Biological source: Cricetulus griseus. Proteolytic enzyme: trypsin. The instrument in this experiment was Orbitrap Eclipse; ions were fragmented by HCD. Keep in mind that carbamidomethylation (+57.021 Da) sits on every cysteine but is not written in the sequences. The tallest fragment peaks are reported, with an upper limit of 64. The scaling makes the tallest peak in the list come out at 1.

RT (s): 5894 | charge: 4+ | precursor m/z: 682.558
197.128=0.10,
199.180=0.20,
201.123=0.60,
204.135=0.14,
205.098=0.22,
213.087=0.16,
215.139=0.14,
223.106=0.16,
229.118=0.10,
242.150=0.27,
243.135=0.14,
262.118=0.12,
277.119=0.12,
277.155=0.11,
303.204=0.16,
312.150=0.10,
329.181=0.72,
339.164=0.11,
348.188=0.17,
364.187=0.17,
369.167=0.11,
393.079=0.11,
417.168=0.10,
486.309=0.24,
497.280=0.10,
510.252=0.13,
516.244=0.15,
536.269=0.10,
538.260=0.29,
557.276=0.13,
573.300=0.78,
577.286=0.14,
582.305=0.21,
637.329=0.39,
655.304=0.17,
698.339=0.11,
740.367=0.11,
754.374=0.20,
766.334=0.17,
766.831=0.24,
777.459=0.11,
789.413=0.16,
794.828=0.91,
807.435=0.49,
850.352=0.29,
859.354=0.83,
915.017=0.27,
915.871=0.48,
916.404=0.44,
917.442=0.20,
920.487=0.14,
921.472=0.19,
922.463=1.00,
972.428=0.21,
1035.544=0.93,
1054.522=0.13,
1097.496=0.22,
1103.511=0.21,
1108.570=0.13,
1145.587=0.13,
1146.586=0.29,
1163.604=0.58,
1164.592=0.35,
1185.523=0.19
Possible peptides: {"GFETVSYLLEGGSMAHEDFCGHVGK": "90%"}
Molecular formula: C119H175N31O39S2
Share of listed intensity explained: 24%
Backbone bonds with an ion: 10 of 24
Species: Cricetulus griseus
Interpreted peaks: [(204.14, "y2"), (205.10, "b2"), (303.20, "y3"), (364.19, "int(SYL)"), (497.28, "y5"), (516.24, "b5-18"), (766.33, "y14^2"), (766.83, "y14^2 13C"), (794.83, "y15^2"), (850.35, "y16-18^2"), (859.35, "y16^2"), (972.43, "y18^2"), (1097.50, "y20^2"), (1185.52, "y10")]